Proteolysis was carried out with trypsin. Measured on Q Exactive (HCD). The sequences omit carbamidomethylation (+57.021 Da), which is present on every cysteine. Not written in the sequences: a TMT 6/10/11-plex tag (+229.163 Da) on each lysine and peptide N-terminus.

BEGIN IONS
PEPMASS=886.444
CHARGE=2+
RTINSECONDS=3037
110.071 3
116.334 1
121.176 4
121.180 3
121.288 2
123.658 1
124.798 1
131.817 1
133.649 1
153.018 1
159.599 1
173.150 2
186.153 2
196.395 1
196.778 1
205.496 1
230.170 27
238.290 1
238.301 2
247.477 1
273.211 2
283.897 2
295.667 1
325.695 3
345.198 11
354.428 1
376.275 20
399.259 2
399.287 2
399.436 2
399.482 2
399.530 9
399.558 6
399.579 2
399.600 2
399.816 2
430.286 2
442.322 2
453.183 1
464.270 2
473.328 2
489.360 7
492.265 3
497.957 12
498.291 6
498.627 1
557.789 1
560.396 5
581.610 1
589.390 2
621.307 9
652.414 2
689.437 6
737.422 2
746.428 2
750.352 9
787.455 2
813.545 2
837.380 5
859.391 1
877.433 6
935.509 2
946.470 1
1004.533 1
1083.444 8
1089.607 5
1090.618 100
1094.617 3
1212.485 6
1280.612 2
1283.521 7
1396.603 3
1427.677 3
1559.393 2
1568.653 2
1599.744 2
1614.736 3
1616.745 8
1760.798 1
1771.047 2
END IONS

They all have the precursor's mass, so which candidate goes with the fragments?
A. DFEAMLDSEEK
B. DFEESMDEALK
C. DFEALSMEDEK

Chosen: B (DFEESMDEALK). Matched b and y ions by option: 7 for A, 16 for B and 7 for C.

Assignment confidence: very high, 99%
Peak assignments: cleaved tag (230.170), b1 (345.198), y1 (376.275), a2 (464.270), y2 (489.360), b2 (492.265), y3 (560.396), b3 (621.307), y4 (689.437), b4 (750.352), y5-NH3 (787.455), b5 (837.380), parent-H2O^2 (877.433), y6 (935.509), y7-H2O (1004.533), b7 (1083.444), b8 (1212.485), y9 (1280.612), b9 (1283.521), b10 (1396.603), y10 (1427.677)